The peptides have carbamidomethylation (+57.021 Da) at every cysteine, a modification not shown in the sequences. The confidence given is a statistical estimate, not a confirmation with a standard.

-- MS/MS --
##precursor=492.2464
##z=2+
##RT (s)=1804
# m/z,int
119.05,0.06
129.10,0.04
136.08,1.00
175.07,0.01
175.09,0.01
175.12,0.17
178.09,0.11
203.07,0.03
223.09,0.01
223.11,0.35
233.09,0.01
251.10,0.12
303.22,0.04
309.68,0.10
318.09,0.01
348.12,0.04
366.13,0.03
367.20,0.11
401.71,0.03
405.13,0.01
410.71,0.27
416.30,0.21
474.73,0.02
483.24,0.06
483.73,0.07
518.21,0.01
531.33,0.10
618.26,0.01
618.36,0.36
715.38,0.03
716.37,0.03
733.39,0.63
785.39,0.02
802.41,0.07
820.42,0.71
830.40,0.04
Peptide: YSDSDLKR
Confidence: very strong, 99%
Molecular formula: C41H66N12O16 | Calculated mass: 982.4720 Da | Intensity explained: 92% | From protein: Protein tyrosine phosphatase domain-containing protein 1 (PTPDC1, A2A3K4) | Position in protein: 393-400 | Observed mass: 982.478 Da | Stretches of unproven order: none
Annotation:
136.08 imm Y
820.42 y7+
733.39 y6+
618.36 y5+
223.11 a2+
410.71 y7++
416.30 y3+
175.12 y1+
251.10 b2+
367.20 y6++
309.68 y5++
531.33 y4+
802.41 y7-H2O+
483.73 parent-NH3++
483.24 parent-H2O++
303.22 y2+
348.12 b3-H2O+
401.71 y7-H2O++
203.07 internal-SD
715.38 y6-H2O+
366.13 b3+
405.13 internal-SDSD
175.07 internal-SD-CO
233.09 b2-H2O+
318.09 internal-DSD

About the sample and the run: Sample organism: Homo sapiens. The peptide ions were fragmented by HCD.